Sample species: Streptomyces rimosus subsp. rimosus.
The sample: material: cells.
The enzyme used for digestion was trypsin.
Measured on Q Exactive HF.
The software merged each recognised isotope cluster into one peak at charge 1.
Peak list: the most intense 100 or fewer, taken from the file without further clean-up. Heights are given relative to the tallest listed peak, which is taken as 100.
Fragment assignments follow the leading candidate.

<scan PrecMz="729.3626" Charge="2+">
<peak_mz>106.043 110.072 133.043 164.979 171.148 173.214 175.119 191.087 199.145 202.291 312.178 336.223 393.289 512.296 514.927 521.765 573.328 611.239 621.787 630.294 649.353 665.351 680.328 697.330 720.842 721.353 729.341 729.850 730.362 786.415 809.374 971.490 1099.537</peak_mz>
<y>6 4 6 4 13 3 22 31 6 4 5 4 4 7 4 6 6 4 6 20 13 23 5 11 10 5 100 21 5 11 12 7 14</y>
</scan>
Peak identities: immonium H 110.072 | immonium C(cam) 133.043 | a2 171.148 | y1 175.119 | b2 199.145 | y2 312.178 | y4 512.296 | y9(2+) 521.765 | y11-NH3(2+) 621.787 | y11(2+) 630.294 | y5 649.353 | precursor-NH3(2+) 720.842 | y6 786.415 | b8 809.374 | y8 971.490 | y10 1099.537
Sequences that fit:
- VVC(cam)GANAHHSIHR - 0.99
Mass error: +0.0 ppm
Intensity explained: 40%
Cleavages seen: 9 of 12
Source protein: L-2,4-diaminobutyrate decarboxylase (ddc1, A0ABY3Z8I1)
Position in protein: 223-235
Neutral mass: 1456.711 Da
Order not shown by the fragments: N6-A7, S10-I11